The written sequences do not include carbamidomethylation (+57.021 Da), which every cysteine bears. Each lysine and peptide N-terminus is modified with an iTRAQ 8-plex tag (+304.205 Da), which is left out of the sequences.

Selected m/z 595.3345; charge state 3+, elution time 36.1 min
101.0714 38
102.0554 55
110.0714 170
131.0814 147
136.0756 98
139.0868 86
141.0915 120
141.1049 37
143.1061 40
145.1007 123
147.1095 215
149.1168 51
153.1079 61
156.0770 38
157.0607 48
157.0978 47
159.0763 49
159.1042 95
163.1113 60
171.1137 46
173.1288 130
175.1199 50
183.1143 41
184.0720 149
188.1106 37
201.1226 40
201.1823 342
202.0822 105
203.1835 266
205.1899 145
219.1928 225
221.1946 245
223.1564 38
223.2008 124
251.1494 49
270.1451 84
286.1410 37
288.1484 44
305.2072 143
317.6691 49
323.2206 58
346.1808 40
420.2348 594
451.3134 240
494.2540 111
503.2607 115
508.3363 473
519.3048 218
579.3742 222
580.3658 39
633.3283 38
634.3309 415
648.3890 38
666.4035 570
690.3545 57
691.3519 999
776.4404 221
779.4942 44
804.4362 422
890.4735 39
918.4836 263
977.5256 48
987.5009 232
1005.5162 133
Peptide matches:
1) DVDGLNSISAGK [0.99]
Formula: C62[13C]14H130N20[15N]2O26
Calculated mass: 1782.9937 Da
Share of listed intensity explained: 60%
Backbone bonds with an ion: 11 of 11
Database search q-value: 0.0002
Species: Capra hircus
Precursor neutral mass: 1782.982 Da
Order not shown by the fragments: none
Assigned peaks:
451.3134 y1
508.3363 y2
579.3742 y3
666.4035 y4
779.4942 y5
420.2348 b1
519.3048 b2
634.3309 b3
691.3519 b4
804.4362 b5
918.4836 b6
1005.5162 b7
648.3890 y4-H2O
987.5009 b7-H2O
776.4404 a5
131.0814 int(SA-CO)
159.0763 int(SA)
171.1137 int(GL)
173.1288 int(SI-CO)
184.0720 int(NS-H2O)
201.1226 int(SI)
202.0822 int(NS)

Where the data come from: The sample was obtained from Capra hircus. Conditions of this sample: strain: Anhui white goat; material: ovary; itraq mix: prepubertal and pubertal ovaries. Enzymatic digestion was performed using trypsin. These spectra were measured on Q Exactive HF.